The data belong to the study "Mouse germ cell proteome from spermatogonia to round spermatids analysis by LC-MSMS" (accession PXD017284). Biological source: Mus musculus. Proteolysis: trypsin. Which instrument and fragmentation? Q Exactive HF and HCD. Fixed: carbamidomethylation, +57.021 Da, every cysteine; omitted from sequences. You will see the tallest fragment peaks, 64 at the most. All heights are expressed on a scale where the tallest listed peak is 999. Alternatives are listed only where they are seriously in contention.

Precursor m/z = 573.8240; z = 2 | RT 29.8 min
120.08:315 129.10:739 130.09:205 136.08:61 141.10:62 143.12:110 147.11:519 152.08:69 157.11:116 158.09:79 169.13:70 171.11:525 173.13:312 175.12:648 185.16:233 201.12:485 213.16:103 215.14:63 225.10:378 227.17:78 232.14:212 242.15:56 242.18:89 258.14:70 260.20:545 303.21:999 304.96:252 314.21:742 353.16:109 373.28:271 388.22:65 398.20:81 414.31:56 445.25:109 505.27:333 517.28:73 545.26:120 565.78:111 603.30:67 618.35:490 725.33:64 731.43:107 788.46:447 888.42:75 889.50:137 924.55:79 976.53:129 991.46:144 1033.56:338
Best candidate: IGSTGLLSDKR
Certainty: 99%
Mods: none
Elemental formula: C48H87N15O17
Matched intensity: 56%
Bond coverage: 9 of 10
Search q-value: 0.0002
Species: Mus musculus
Marked peaks:
| m/z | ion |
|---|---|
| 143.12 | a2 |
| 157.11 | y1-H2O |
| 158.09 | y1-NH3 |
| 171.11 | b2 |
| 173.13 | internal LS-CO |
| 175.12 | y1 |
| 201.12 | internal LS |
| 227.17 | internal LL |
| 258.14 | b3 |
| 303.21 | y2 |
| 314.21 | internal LLS |
| 398.20 | b5-H2O |
| 445.25 | y8^2 |
| 505.27 | y4 |
| 517.28 | y10^2 |
| 618.35 | y5 |
| 731.43 | y6 |
| 788.46 | y7 |
| 889.50 | y8 |
| 976.53 | y9 |
| 1033.56 | y10 |